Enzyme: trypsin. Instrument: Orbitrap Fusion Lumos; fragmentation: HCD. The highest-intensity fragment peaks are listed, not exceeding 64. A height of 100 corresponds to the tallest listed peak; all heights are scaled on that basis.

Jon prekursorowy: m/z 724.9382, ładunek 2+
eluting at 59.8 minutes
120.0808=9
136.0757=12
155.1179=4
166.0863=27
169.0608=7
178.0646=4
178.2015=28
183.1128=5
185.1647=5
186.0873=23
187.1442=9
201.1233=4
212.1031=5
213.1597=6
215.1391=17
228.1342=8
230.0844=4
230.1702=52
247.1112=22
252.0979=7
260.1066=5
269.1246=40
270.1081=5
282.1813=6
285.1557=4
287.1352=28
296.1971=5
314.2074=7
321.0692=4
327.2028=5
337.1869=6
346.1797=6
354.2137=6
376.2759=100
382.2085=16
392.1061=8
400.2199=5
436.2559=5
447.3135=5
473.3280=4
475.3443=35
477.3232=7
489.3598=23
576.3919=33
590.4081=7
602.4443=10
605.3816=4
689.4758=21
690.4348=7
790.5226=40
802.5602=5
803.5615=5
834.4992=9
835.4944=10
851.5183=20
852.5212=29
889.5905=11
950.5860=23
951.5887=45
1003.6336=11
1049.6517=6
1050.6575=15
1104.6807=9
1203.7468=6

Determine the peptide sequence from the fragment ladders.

Precursor record: m/z 724.9382 | charge 2+ | neutral mass 1447.862 Da.

From the C-terminus, the y series, with water plus one proton (19.018) as its origin:
y1 376.2759: +357.2581 = K(+229.16)
y2 475.3443: +99.0684 = V
y3 576.3919: +101.0476 = T
y5 851.5183: +275.1264 = a mass that would fit F + Q
y6 950.5860: +99.0677 = V
y7 1049.6517: +99.0657 = V
The last y ion falls 399.22 short of MH+, which corresponds to an unresolved gap

In the b series, reading runs from the N-terminus and begins at a proton (1.007):
b2 186.0873: +185.0800 = a mass that would fit A + N, or G + Q
b3 287.1352: +101.0479 = T
b4 400.2199: +113.0847 = L/I

That gives (185.0800 Da)TLVV(275.1264 Da)TVK(+229.16); these steps do not settle the rest. Read L as L or I.

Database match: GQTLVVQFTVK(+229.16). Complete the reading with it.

185.0800 = GQ (calculated 185.080)
275.1264 = QF (calculated 275.127)
Total: 1447.860 Da calculated, 1447.862 Da from the precursor.

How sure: near certain
Peak labels: y1 +K(+229.16) (376.2759), y2 +V (475.3443), y3 +T (576.3919), y5 +QF (851.5183), y6 +V (950.5860), y7 +V (1049.6517), b2 +GQ (186.0873), b3 +T (287.1352), b4 +L (400.2199), y5-NH3 (834.4992), b2-NH3 (169.0608), b3-H2O (269.1246), b3-NH3 (270.1081), b4-H2O (382.2085), int TLV-H2O (296.1971), int TLV (314.2074), int VVQ (327.2028), imm F (120.0808), tag ion (230.1702)